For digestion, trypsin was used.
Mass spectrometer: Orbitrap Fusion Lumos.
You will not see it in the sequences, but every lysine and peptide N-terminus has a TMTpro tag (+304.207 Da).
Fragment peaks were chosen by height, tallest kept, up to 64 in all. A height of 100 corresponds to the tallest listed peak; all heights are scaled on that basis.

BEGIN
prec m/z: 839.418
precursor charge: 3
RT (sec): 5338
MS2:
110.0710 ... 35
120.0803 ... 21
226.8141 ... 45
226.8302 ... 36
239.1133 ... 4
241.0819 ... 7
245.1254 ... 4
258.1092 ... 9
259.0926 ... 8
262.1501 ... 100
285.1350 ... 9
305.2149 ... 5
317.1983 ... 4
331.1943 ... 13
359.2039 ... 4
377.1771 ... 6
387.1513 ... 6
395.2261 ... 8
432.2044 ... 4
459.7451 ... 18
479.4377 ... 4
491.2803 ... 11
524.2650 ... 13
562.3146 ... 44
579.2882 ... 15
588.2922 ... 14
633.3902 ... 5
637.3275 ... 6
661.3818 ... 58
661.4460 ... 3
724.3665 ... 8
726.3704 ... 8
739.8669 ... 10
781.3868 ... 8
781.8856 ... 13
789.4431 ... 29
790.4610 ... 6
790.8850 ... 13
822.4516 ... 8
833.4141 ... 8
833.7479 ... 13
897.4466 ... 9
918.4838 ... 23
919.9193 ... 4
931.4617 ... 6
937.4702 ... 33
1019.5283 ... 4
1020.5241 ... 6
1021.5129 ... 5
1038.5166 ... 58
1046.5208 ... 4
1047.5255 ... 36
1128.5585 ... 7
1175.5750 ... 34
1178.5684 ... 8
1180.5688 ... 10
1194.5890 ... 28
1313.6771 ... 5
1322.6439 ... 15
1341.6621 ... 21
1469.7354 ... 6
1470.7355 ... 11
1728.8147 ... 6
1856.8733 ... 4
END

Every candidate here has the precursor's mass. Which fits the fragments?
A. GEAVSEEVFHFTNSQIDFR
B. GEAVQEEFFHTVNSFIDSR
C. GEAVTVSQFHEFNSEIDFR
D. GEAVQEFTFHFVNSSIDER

B; GEAVQEEFFHTVNSFIDSR.

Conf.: very high
Assigned peaks:
- H immonium, 110.0710
- F immonium, 120.0803
- internal HT, 239.1133
- internal EE-H2O, 241.0819
- y2-NH3, 245.1254
- internal QE, 258.1092
- internal EE, 259.0926
- y2, 262.1501
- internal FH, 285.1350
- whole tag, 305.2149
- y3, 377.1771
- internal QEE, 387.1513
- internal FFH, 432.2044
- b2, 491.2803
- b3, 562.3146
- y10-H2O++, 579.2882
- y10++, 588.2922
- a4, 633.3902
- y5, 637.3275
- b4, 661.3818
- y6, 724.3665
- b10++, 739.8669
- b11-H2O++, 781.3868
- b11-H2O++ 13C, 781.8856
- b5, 789.4431
- y13-H2O++, 790.8850
- precursor-H2O+++, 833.4141
- precursor-NH3+++, 833.7479
- b6, 918.4838
- y15-NH3++, 919.9193
- b14-H2O++, 931.4617
- y8, 937.4702
- a7, 1019.5283
- y9, 1038.5166
- b7, 1047.5255
- y10, 1175.5750
- b8, 1194.5890
- y11, 1322.6439
- b9, 1341.6621